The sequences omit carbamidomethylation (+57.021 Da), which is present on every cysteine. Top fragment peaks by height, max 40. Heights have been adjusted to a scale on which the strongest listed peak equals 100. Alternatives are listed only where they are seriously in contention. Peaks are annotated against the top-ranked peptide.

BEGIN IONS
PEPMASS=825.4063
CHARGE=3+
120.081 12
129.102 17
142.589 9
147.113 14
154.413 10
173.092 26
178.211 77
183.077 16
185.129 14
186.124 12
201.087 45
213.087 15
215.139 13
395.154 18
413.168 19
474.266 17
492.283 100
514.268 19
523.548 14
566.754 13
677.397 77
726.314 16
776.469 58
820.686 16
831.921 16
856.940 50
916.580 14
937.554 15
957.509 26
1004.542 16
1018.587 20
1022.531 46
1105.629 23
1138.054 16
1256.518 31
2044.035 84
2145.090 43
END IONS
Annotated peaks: 147.11 [y1+], 492.28 [y4+], 677.40 [y6+], 776.47 [y7+], 1018.59 [y9+], 1105.63 [y10+], 856.94 [y15++], 2044.04 [y18+], 1022.53 [y18++], 2145.09 [y19+], 201.09 [b2+], 1256.52 [b11+], 129.10 [y1-H2O+], 474.27 [y4-H2O+], 183.08 [b2-H2O+], 413.17 [b4-H2O+], 173.09 [a2+], 186.12 [int(GK)], 120.08 [immonium F]
Potential peptides:
1) EAETMTVTEQNLSELVGKPTFK and a sodium ion in place of a proton (+21.982 Da), position not fixed by the fragments: high
From protein: Lon protease homolog, mitochondrial (LOC113493795, A0A7E5VH18) | Protein's organism: Trichoplusia ni

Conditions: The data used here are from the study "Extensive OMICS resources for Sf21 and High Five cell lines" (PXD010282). The study covers Spodoptera frugiperda and Trichoplusia ni. Experimental condition: strain: High Five; material: cells; extract: tryptic peptides, high pH reversed-phase prefractionated; method: MaxQuant Andromeda peak list, HCD FTMS. The peptides result from digestion with trypsin. Fragments with a clear isotope pattern were recalculated as singly charged ions.